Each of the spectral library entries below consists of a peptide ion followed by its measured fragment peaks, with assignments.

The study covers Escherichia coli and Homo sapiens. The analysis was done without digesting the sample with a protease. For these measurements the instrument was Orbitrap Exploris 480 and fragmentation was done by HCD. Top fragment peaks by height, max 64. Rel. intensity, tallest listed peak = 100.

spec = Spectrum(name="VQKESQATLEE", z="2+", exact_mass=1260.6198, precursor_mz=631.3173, mass_to_charge=np.array([259.09,243.13,129.10,872.45,854.44,241.08,228.13,1034.49,230.08,148.06,215.14,277.10,427.72,985.53,758.41,134.99,211.11,887.45,855.42,967.53,645.32,110.07,436.73,771.40,485.28,242.11,117.10,935.46,740.39,130.05,627.31,700.36,313.15,544.28,1035.51,755.37,187.14,869.44,484.26,390.19,173.09,612.30,1016.50,470.26,240.14,414.21,344.18,419.21,115.04,200.14,189.06,1015.50,1017.49,871.46,628.30,213.09,754.38,360.14,479.27,572.30,473.24,837.42,197.13,613.29]), I=np.array([100,39,34,29,29,29,28,27,26,25,24,23,22,17,14,13,13,13,13,12,12,12,12,12,12,12,11,11,11,11,10,10,9,9,9,8,8,8,8,7,7,7,7,7,7,7,6,6,6,6,6,6,5,5,5,5,5,5,5,5,5,5,5,5]), ann=["y2-H2O","LE internal","","b8","b8-H2O","","b2","y9","","y1","TL internal","y2","b8-H2O^2","b9","","","b2-NH3","","b8-NH3","b9-H2O","","","b8^2","b7","b4","","","","","y1-H2O","","b6","","","","","TL-CO internal","","b9-H2O^2","y3","AT internal","","y9-H2O","","","","TLE internal","","","a2","","","y9-NH3","","","","b7-NH3","","","b5","QKES internal","","TL-H2O internal",""])
Confidence in the match: 99%

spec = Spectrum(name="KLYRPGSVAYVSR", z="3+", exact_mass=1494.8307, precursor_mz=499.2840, mass_to_charge=np.array([684.38,627.83,129.10,935.50,595.32,493.61,524.28,136.08,689.37,197.16,361.22,175.12,133.06,303.15,546.30,785.44,262.15,433.25,245.12,437.27,675.38,802.46,225.16,320.17,428.76,694.38,207.11,844.46,451.27,972.56,675.87,618.83,393.22,838.44,478.27,442.75,884.49,1007.53,767.42,784.44,537.79,468.25,901.52,462.27,249.16,745.43,873.52,486.79,1193.64,632.35,698.38,120.08,731.39,242.19,773.43,781.41,110.07,262.64,955.53,487.94,434.25,224.18,112.09,587.31]), I=np.array([100,65,30,18,15,15,14,13,9,8,7,6,4,4,4,4,4,3,3,3,3,2,2,2,2,2,2,2,2,2,2,2,2,2,2,2,2,2,2,2,2,2,2,2,2,2,1,1,1,1,1,1,1,1,1,1,1,1,1,1,1,1,1,1]), ann=["y12^2","y11^2","","y9","y5","precursor-NH3^3","y4","Imm-Y","","","y3","y1","","","y10^2","b7-NH3","y2","LYR internal","y2-NH3","","y12-H2O^2","b7","b2-NH3","YR internal","","y6","","","b8^2","b9","y12-NH3^2","y11-H2O^2","b7-NH3^2","y8","b9-NH3^2","b8-NH3^2","b8-NH3","","","b7-H2O","y10-NH3^2","y9^2","b8","","","","","b9^2","","","","","","b2","","y7","","y4^2","b9-NH3","","","b2-H2O","Imm-R-NH3",""])
Confidence in the match: 99%